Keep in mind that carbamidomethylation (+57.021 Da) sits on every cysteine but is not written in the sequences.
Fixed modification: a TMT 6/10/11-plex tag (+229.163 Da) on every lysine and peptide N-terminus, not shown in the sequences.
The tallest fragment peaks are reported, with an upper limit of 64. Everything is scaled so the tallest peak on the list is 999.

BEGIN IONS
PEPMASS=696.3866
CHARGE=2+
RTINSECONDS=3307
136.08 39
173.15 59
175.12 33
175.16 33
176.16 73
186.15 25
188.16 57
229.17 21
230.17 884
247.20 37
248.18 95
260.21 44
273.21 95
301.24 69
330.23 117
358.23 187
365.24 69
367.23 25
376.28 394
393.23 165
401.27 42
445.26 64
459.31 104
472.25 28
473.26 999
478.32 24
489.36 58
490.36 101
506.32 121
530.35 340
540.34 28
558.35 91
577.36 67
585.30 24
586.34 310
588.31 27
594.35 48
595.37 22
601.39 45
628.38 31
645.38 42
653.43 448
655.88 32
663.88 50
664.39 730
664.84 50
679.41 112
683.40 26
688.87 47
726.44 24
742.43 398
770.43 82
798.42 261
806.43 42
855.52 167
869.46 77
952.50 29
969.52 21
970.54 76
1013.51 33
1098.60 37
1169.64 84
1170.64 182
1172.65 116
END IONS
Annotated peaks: 376.28 y1 +K, 594.35 y3 +AM[Oxidation], 806.43 y5 +PD, 358.23 b1 +Q, 473.26 b2 +D, 586.34 b3 +L, 683.40 b4 +P, 798.42 b5 +D, 869.46 b6 +A, 459.31 y2-CH4SO, 530.35 y3-CH4SO, 645.38 y4-CH4SO, 742.43 y5-CH4SO, 855.52 y6-CH4SO, 970.54 y7-CH4SO, 952.50 b7-CH4SO, 330.23 a1, 445.26 a2, 558.35 a3, 770.43 a5, 664.39 parent-CH4SO^2+, 230.17 whole tag
Interpretation: QDLPDAM[Oxidation]K - almost certain
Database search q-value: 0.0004
Organism: Mus musculus
Measured neutral mass: 1390.759 Da
Stretches of unproven order: none

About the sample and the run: Taxon: Mus musculus. Recorded for this sample: material: spinal cord, Triton X-100 insoluble fraction; extract: 0.5% Triton X-100 insoluble fraction. Digestion: trypsin. Tandem mass spectra were obtained on Orbitrap Fusion Lumos.